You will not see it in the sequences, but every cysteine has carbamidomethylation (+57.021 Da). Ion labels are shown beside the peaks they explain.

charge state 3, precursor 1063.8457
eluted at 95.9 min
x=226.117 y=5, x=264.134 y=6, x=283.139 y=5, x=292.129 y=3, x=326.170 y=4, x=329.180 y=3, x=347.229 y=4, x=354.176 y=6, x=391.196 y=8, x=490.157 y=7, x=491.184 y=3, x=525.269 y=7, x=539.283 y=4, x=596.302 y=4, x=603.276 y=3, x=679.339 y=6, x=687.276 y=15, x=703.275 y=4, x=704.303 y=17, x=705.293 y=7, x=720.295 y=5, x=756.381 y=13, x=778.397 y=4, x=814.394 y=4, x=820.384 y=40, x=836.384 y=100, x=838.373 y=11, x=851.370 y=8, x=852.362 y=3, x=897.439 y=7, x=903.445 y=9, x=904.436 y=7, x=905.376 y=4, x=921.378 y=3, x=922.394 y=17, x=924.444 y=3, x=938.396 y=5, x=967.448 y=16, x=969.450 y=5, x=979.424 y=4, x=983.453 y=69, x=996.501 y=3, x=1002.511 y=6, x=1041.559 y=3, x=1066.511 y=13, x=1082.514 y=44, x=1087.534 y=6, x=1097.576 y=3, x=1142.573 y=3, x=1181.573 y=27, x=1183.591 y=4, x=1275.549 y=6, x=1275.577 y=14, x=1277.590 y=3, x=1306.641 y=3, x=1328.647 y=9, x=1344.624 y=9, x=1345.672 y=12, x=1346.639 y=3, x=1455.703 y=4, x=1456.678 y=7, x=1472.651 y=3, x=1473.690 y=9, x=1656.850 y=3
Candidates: no reliable match
Precursor neutral mass: 3188.515 Da

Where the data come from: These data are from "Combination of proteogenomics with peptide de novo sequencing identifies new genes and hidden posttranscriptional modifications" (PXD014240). Sample: Sordaria macrospora. Digestion was done with trypsin.